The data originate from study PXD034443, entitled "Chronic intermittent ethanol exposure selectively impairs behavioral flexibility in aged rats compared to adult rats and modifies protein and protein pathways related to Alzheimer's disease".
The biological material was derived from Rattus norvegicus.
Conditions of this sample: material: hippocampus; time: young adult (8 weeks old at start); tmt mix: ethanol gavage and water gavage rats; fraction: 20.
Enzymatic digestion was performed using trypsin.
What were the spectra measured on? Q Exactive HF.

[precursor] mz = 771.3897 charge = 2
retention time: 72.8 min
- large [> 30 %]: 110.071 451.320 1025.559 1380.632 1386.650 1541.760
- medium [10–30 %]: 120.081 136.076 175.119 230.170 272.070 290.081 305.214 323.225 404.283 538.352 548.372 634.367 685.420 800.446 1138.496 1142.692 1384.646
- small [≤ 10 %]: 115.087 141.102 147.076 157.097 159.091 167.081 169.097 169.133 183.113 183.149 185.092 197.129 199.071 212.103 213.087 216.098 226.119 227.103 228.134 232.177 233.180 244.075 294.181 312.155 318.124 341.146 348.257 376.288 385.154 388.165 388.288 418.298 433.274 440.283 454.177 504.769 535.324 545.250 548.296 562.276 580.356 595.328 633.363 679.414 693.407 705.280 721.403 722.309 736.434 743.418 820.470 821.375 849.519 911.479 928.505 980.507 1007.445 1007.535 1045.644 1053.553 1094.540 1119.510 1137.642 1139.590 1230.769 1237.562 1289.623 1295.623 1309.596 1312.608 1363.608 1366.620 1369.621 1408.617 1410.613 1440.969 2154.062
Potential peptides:
#1 [+304.2071]-VMWVC[+57.0215]NLC[+57.0215]R, probability 0.90
Precursor error: +0.7 ppm; Share of listed intensity explained: 20%; Bond coverage: 7 of 8; Precursor neutral mass: 1540.765 Da; Order taken from the database: L7-C8
Labelled peaks:
mz,ion
159.091,imm. W
175.119,y1
305.214,tag ion
318.124,y2-NH3
376.288,a1
404.283,b1
535.324,b2
545.250,y4-NH3
562.276,y4
693.407,a3
705.280,y5-NH3
721.403,b3
722.309,y5
820.470,b4
821.375,y6
980.507,b5
1094.540,b6
1138.496,y8
1541.760,precursor